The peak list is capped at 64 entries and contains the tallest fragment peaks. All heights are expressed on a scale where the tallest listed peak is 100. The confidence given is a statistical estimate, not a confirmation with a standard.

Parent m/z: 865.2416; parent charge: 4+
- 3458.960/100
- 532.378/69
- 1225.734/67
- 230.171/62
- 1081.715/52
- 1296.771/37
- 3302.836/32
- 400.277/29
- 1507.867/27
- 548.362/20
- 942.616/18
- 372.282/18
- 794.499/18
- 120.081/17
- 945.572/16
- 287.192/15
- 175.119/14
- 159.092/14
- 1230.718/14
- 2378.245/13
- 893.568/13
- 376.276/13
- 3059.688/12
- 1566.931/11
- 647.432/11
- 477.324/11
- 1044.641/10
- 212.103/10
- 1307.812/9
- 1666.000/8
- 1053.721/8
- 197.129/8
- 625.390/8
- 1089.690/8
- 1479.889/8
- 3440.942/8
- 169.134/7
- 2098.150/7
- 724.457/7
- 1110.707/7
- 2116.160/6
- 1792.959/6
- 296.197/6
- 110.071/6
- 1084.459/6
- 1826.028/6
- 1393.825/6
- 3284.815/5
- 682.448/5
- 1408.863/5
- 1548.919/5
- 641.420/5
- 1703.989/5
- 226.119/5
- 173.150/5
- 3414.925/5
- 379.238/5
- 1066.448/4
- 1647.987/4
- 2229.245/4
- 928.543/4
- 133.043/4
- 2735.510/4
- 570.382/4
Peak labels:
532.378: y2+
230.171: intact tag
1081.715: b6+
400.277: b2+
372.282: a2+
945.572: y6+
287.192: b1+
175.119: y1+
159.092: Imm-W
1230.718: y8+
1566.931: b11+
1044.641: y7+
1307.812: b8+
1666.000: b12+
1053.721: a6+
625.390: b4+
1479.889: b10+
724.457: b5+
1792.959: y13+
1826.028: b13+
682.448: int(PQVK[TMT6plex])
1408.863: b9+
1548.919: b11-H2O+
1647.987: b12-H2O+
928.543: y6-NH3+
133.043: Imm-C(cam)
Proposed peptide: [TMT6plex]-GLPQVK[TMT6plex]PETASVC[Carbamidomethyl]STTLWVGQLDK[TMT6plex]R - 99%
Calculated monoisotopic mass: 3456.9371 Da
Mass error: +0.0 ppm
Explained intensity: 43%
Bonds covered: 16 of 24
Protein's organism: Homo sapiens

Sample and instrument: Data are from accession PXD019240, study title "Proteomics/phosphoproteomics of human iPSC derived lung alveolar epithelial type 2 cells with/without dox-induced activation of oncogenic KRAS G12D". Species: Homo sapiens. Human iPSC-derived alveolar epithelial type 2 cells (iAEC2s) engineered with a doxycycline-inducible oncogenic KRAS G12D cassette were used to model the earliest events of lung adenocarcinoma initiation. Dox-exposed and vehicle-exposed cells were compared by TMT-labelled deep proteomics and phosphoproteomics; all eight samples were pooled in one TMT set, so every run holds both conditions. Sample conditions: strain: iPSC line with NKX2-1 GFP and SFTPC tdTomato reporters; material: iPSC-derived alveolar epithelial type 2 cells; genotype: doxycycline-inducible KRAS G12D in AAVS1; extract: whole proteome; tmt mix: doxycycline vs vehicle. The sample was digested using trypsin. Spectra were acquired on Q Exactive HF-X. Peaks come from MaxQuant's processed lists, in which most multiply charged fragments are given as 1+.